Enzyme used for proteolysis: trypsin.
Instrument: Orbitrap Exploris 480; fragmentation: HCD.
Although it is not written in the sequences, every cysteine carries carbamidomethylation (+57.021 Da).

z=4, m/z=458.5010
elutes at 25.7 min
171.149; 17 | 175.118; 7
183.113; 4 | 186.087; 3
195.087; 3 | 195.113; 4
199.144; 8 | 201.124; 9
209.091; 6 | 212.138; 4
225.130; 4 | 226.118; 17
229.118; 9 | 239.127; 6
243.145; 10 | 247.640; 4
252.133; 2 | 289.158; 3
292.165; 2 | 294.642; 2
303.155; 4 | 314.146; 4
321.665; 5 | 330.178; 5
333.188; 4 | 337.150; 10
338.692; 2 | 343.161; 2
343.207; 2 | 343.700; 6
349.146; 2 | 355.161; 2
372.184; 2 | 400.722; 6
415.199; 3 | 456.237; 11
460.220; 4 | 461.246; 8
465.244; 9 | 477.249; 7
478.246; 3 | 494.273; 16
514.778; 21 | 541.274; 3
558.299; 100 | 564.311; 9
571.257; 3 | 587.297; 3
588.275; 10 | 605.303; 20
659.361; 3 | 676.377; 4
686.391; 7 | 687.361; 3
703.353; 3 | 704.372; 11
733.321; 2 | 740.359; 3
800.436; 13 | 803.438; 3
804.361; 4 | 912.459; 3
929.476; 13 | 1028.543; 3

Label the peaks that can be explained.
558.299: y6; 514.778: y10²⁺; 605.303: b5; 171.149: internal-VV-CO; 226.118: internal-PGA; 929.476: y9; 800.436: y8; 704.372: b6; 456.237: y9-H2O²⁺; 243.145: internal-NK; 588.275: b5-NH3; 229.118: internal-VE; 564.311: y11²⁺; 201.124: internal-VE-CO; 465.244: y9²⁺; 199.144: internal-VV; 461.246: y5; 686.391: y7; 477.249: b4; 175.118: y1; 400.722: y8²⁺; 239.127: b4²⁺; 343.700: y7²⁺; 460.220: b4-NH3; 676.377: a6; 314.146: internal-GQQ; 303.155: b5²⁺; 333.188: y3; 541.274: y6-NH3; 186.087: internal-GQ; 912.459: y9-NH3; 587.297: b5-H2O; 1028.543: y10; 803.438: b7; 294.642: b5-NH3²⁺; 292.165: b2; 343.161: internal-VEN

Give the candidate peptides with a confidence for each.
KYGQQVVVENKPGAGTR
Certainty: 99%
Other possibilities: -

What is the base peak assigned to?
m/z 558.299 = y6; the last 6 residues (PGAGTR), charge 1+.

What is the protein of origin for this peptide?
Extra-cytoplasmic solute receptor protein (bug, Q1LGD8), residues 60 to 76.